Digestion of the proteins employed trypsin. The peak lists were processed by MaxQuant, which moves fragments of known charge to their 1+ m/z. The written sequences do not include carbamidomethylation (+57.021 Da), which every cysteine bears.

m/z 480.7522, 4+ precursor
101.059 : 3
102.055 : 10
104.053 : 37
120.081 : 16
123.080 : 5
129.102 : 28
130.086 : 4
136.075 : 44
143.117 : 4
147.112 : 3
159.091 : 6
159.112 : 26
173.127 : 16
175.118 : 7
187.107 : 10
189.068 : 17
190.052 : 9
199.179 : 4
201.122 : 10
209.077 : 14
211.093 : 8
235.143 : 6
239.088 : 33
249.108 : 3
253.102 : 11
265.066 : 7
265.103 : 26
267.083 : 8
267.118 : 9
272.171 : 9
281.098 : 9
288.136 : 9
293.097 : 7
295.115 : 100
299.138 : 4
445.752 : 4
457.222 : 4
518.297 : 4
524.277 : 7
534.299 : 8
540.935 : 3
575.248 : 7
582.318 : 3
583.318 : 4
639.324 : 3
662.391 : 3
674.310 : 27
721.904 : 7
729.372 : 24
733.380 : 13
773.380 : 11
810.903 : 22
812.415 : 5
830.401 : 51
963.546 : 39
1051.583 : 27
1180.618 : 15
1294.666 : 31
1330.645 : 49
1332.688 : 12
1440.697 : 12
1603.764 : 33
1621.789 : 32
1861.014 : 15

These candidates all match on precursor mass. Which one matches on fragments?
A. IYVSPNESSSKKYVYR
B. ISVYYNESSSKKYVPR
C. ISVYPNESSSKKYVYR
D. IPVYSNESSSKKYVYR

B, which is ISVYYNESSSKKYVPR.

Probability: 99%
Identified fragments:
  102.06 E immonium
  136.08 Y immonium
  173.13 a2
  175.12 y1
  201.12 b2
  272.17 y2
  534.30 y4
  540.94 y13+++
  639.32 y11-NH3++
  662.39 y5
  729.37 y12++
  810.90 y13++
  1051.58 y9
  1180.62 y10
  1294.67 y11
  1440.70 y12-NH3
  1603.76 y13-NH3